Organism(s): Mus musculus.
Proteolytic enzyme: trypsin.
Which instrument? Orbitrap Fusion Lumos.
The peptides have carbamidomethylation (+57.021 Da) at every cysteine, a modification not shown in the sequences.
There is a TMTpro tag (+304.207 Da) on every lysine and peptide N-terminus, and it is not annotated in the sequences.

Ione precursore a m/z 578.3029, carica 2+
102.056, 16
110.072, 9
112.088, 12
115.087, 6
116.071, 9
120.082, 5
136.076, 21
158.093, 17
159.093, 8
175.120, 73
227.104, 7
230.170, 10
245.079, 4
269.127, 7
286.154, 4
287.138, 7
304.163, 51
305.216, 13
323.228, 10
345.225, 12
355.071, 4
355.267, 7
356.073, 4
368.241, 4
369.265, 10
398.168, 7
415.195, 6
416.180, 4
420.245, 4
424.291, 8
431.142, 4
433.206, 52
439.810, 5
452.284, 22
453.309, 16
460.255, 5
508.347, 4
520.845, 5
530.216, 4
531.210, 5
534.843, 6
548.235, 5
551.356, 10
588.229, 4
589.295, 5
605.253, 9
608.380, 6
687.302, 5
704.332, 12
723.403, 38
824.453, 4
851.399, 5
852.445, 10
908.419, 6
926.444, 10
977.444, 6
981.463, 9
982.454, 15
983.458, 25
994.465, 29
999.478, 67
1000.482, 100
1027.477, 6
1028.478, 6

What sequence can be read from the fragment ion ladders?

With a charge of 2+, the precursor at m/z 578.3029 amounts to 1154.591 Da as a neutral molecule.

Beginning at water plus a proton (19.018), read the y ions from the C-terminus:
y1 175.120: +156.102 = R
y2 304.163: +129.043 = E
y3 433.206: +129.043 = E
y4 548.235: +115.029 = D
y5 605.253: +57.018 = G
y6 704.332: +99.079 = V
Subtracting the last y ion from MH+: 451.27 = F with the terminal +304.21

Starting from a proton (1.007), the b series reads from the N-terminus:
b1 452.284: +451.277 = F with the terminal +304.21
b2 551.356: +99.072 = V
b3 608.380: +57.024 = G
b4 723.403: +115.023 = D
b5 852.445: +129.042 = E
From the end of the b ladder to the whole peptide (MH+, less water): 285.14 = a gap, perhaps E + R, or V + W

The spectrum is assigned to FVGDEER, calculated mass 1154.589 Da.

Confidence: 99%
Annotated peaks: 175.120 [y1]; 304.163 [y2]; 433.206 [y3]; 548.235 [y4]; 605.253 [y5]; 704.332 [y6]; 452.284 [b1]; 551.356 [b2]; 608.380 [b3]; 723.403 [b4]; 852.445 [b5]; 158.093 [y1-NH3]; 286.154 [y2-H2O]; 287.138 [y2-NH3]; 415.195 [y3-H2O]; 416.180 [y3-NH3]; 530.216 [y4-H2O]; 531.210 [y4-NH3]; 588.229 [y5-NH3]; 687.302 [y6-NH3]; 424.291 [a1]; 824.453 [a5]; 245.079 [int(DE)]; 431.142 [int(GDEE)]; 102.056 [immonium E]; 112.088 [immonium R-NH3]; 120.082 [immonium F]; 305.216 [cleaved tag]